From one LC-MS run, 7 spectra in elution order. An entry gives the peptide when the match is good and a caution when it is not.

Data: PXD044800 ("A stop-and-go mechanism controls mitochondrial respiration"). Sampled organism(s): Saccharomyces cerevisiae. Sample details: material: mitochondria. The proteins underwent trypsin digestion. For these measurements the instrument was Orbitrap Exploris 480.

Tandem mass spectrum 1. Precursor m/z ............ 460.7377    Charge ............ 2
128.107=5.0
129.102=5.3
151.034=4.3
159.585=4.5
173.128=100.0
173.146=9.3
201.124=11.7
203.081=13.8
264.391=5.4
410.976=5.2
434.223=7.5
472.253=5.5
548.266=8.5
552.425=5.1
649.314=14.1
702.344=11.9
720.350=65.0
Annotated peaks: 129.102 y1-H2O, 173.128 a2, 201.124 b2, 434.223 y4, 548.266 y5, 649.314 y6, 702.344 y7-H2O, 720.350 y7
Hits:
1) SIATNT[Formyl]GTK | toss-up, 45%
2) SIATNTGT[Formyl]K | toss-up, 40%
The fragments leave the site open.
Protein match: Prohibitin-1 (PHB1, P40961); Organism: Saccharomyces cerevisiae; Measured neutral mass: 919.461 Da

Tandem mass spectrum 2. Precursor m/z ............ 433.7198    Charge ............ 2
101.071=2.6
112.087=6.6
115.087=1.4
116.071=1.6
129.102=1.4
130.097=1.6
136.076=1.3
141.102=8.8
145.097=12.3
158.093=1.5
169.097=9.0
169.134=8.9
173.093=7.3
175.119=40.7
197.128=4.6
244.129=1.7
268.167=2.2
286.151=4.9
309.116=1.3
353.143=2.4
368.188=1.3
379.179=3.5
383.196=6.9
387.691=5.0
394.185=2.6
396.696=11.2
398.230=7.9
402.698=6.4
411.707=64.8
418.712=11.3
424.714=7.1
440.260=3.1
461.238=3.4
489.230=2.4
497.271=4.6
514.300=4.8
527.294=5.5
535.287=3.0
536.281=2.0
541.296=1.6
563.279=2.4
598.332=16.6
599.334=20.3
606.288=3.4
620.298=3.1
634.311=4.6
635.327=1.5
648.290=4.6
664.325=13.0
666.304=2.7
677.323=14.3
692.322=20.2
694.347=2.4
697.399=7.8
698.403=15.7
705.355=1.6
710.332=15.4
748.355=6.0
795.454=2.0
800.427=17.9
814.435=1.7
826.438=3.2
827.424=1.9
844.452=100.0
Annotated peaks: 112.087 Imm-R-NH3, 145.097 a2, 158.093 y1-NH3, 173.093 b2, 175.119 y1, 244.129 b3, 309.116 y2-NH3, 383.196 y7^2, 424.714 precursor-H2O^2, 536.281 y4, 541.296 b6, 606.288 y5-NH3, 664.325 a7, 677.323 y6-NH3, 692.322 b7, 694.347 y6, 748.355 y7-NH3
Hits:
1) TAASPIER + a sodium ion in place of a proton (+21.982 Da) (site open) | very likely, 90%
Measured neutral mass: 865.425 Da

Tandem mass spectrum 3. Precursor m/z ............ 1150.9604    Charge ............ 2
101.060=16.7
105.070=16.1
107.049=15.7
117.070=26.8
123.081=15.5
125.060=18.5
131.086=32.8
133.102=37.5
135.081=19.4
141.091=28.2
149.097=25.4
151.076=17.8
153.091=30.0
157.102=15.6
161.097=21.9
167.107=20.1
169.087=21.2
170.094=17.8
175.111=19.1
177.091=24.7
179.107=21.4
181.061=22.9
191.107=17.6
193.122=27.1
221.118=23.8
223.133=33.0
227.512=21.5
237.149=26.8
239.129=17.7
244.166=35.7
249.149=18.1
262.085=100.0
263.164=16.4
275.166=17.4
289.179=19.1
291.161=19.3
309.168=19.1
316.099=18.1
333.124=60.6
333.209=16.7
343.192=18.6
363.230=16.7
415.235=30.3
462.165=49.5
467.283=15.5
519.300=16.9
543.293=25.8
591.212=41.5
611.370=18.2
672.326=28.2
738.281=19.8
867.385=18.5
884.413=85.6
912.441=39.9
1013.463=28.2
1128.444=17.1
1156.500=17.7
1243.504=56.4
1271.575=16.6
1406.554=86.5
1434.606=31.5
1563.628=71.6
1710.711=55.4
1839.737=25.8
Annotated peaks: no ion series assigned
Hits: no reliable match
Measured neutral mass: 2299.906 Da

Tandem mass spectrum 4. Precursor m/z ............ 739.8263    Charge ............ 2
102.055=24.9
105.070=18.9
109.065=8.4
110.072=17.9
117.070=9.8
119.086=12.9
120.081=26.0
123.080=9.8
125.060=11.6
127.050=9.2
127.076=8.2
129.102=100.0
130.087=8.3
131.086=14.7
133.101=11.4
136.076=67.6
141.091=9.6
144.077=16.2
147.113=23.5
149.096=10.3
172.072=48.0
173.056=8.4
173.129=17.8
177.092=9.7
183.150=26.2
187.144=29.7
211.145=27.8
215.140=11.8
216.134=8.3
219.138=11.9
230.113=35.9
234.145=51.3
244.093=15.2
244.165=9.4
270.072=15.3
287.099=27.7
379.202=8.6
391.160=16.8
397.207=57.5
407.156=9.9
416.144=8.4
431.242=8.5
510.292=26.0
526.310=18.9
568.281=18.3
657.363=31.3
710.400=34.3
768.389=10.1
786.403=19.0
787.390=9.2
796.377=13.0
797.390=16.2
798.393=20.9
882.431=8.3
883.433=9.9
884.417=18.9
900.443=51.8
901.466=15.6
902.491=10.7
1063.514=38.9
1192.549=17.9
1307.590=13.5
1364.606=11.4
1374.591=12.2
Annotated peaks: 102.055 Imm-E, 120.081 Imm-F, 129.102 y1-H2O, 130.087 y1-NH3, 136.076 Imm-Y, 144.077 a2, 147.113 y1, 172.072 b2, 173.056 internal GN[Deamidated], 216.134 y2-H2O, 234.145 y2, 244.093 internal NE, 270.072 b3-NH3, 287.099 b3, 379.202 y3-H2O, 391.160 internal NEF, 397.207 y3, 407.156 internal EYN, 416.144 b4, 510.292 y4, 657.363 y5, 768.389 y6-H2O, 786.403 y6, 882.431 y7-H2O, 883.433 y7-NH3, 900.443 y7, 1063.514 y8, 1192.549 y9, 1307.590 y10, 1364.606 y11
Hits:
1) NGN[Deamidated]EYNEFLYSK | very likely, 85%
2) N[Deamidated]GNEYNEFLYSK | long shot, 15%
The fragments leave the site open.
Elemental formula: C66H91N15O24; Calculated monoisotopic mass: 1477.6361 Da; Intensity explained: 60%; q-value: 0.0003; Protein match: Cytochrome b-c1 complex subunit 8, mitochondrial (QCR8, P08525); Organism: Saccharomyces cerevisiae; Measured neutral mass: 1477.638 Da

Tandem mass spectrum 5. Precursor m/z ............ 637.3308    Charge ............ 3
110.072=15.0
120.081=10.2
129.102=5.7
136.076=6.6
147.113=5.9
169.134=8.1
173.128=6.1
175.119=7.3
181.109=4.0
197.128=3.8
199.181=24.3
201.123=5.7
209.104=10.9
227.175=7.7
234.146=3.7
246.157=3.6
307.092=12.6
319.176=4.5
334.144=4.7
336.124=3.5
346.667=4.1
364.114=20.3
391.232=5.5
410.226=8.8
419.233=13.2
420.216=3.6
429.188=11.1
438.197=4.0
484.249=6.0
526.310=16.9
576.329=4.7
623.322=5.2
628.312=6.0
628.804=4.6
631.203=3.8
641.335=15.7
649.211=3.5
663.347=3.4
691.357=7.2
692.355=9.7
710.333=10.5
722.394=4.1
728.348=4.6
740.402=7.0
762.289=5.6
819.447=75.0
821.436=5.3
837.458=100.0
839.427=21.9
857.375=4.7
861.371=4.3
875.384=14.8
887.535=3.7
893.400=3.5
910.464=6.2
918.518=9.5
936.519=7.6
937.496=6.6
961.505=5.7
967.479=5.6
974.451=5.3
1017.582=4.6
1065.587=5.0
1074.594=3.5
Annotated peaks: 110.072 Imm-H, 169.134 internal VP-CO, 175.119 y1, 197.128 internal VP, 199.181 a2, 227.175 b2, 334.144 internal SM[Oxidation]V, 336.124 internal TSM[Oxidation], 410.226 y7-H2O^2, 419.233 y7^2, 526.310 y4, 623.322 y5-H2O, 641.335 y5, 663.347 internal PVDTHI, 710.333 b7-H2O, 722.394 y6-H2O, 728.348 b7, 740.402 y6, 819.447 y7-H2O, 837.458 y7, 857.375 b8-H2O, 875.384 b8, 918.518 y8-H2O, 936.519 y8, 974.451 b9, 1017.582 y9-H2O
Hits:
1) LLD[Dehydrated]TDTSM[Oxidation]VVPVDTHIR | long shot, 20%
2) LLDTD[Dehydrated]TSM[Oxidation]VVPVDTHIR | long shot, 20%
3) LLDTDT[Dehydrated]SM[Oxidation]VVPVDTHIR | long shot, 15%
4) LLDT[Dehydrated]DTSM[Oxidation]VVPVDTHIR | long shot, 15%
5) another sequence or form | long shot, 30%
The fragments leave the site open.
Measured neutral mass: 1908.971 Da

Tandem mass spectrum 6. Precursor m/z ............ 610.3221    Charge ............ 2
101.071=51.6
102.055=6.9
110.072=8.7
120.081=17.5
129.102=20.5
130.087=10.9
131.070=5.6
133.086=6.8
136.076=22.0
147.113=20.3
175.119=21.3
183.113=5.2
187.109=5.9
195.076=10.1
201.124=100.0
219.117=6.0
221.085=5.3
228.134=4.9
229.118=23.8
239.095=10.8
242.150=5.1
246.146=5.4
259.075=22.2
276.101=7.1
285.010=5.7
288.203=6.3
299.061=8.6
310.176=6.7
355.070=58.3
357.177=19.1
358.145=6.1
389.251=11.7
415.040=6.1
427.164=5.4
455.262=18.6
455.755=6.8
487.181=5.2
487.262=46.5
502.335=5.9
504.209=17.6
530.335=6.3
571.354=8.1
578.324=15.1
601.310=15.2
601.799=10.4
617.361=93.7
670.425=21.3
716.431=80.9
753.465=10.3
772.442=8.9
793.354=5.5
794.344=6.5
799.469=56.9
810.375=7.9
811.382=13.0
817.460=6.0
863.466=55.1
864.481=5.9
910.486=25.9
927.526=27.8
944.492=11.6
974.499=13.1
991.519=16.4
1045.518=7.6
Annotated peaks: 101.071 Imm-Q, 175.119 y1, 201.124 a2, 229.118 b2, 242.150 internal LQ, 276.101 internal QM[Oxidation], 288.203 y2, 357.177 b3, 389.251 y3, 487.181 b4-NH3, 487.262 y8-H2O^2, 502.335 y4, 504.209 b4, 578.324 precursor-CH4SO^2, 601.310 precursor-H2O^2, 617.361 y5, 716.431 y6, 799.469 y7-CH4SO, 863.466 y7, 927.526 y8-CH4SO, 974.499 y8-NH3, 991.519 y8, 1045.518 b9
Hits:
1) DLQM[Oxidation]VS[Formyl]LTLR | very likely, 85%
2) another sequence or form | long shot, 15%
Elemental formula: C51H90N14O18S; Calculated monoisotopic mass: 1218.6278 Da; Intensity explained: 60%; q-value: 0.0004; Protein match: Prohibitin-1 (PHB1, P40961); Organism: Saccharomyces cerevisiae; Measured neutral mass: 1218.630 Da

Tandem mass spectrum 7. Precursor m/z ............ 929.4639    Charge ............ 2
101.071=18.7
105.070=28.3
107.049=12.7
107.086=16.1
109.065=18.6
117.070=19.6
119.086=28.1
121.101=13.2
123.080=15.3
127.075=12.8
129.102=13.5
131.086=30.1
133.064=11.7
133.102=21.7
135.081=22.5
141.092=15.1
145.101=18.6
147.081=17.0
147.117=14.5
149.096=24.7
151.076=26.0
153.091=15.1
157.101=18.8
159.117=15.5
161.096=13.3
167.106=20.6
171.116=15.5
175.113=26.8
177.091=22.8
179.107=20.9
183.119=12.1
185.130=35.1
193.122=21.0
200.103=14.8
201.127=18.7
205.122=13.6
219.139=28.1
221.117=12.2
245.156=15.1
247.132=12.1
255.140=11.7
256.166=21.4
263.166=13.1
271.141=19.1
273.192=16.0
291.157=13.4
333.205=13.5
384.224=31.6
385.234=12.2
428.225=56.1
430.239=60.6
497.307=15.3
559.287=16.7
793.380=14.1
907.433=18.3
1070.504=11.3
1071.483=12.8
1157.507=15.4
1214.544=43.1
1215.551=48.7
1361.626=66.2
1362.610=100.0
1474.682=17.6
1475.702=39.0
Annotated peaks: no ion series assigned
Hits: unidentified
Measured neutral mass: 1856.913 Da